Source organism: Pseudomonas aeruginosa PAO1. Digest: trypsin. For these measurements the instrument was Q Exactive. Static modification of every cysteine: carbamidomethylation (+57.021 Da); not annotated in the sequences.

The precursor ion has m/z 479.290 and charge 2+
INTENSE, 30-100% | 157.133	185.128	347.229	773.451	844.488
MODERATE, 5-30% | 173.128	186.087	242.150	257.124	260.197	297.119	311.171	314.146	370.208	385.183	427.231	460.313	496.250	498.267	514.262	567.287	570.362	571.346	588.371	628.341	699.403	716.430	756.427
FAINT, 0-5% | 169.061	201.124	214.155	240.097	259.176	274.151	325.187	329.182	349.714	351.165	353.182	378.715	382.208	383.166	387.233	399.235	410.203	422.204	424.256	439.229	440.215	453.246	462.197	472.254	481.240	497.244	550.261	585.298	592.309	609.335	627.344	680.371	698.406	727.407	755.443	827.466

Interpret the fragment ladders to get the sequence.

For the precursor at m/z 479.290 in charge state 2+, the neutral mass is 956.565 Da.

y ions, from the C-terminus, starting at water plus a proton (19.018):
y2 260.197: +241.179 = tentatively K + L/I, order unknown
y3 347.229: +87.032 = S
y4 460.313: +113.084 = L/I
y5 588.371: +128.058 = Q
y6 716.430: +128.059 = Q
y7 773.451: +57.021 = G
y8 844.488: +71.037 = A
Interval from the last y ion to the full peptide (MH+): 113.08 = L/I

Series: b; read from: N-terminus; start: a proton (1.007):
b2 185.128: +184.121 = tentatively A + L/I, order unknown
b3 242.150: +57.022 = G
b4 370.208: +128.058 = Q
b5 498.267: +128.059 = Q

Together the steps give LAGQQLS[gap 241.179], with each open stretch written as its mass. L = Leu or Ile.

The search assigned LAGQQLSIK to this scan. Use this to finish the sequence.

- IK: calculated 241.179, observed 241.179
Its calculated mass is 956.565 Da, and the precursor gives 956.565.

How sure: 99%
Marked peaks: y7 773.451 | a2 157.133 | y8 844.488 | b2 185.128 | y3 347.229 | y5 588.371 | y4 460.313 | internal GQQ 314.146 | internal GQ 186.087 | y5-NH3 571.346 | internal QQ 257.124 | b3 242.150 | y2 260.197 | y7-NH3 756.427 | internal GQQL 427.231 | y6-NH3 699.403 | internal AGQQ 385.183 | y6 716.430 | internal QLS-H2O 311.171 | b5 498.267 | internal LS-CO 173.128 | b4 370.208 | y5-H2O 570.362 | b7-H2O 680.371 | internal QLS 329.182 | y8-NH3 827.466 | b4-NH3 353.182 | y7-H2O 755.443 | a3 214.155 | internal LS 201.124 | y7-NH3^2 378.715 | y6-H2O^2 349.714 | b5-NH3 481.240 | y7^2 387.233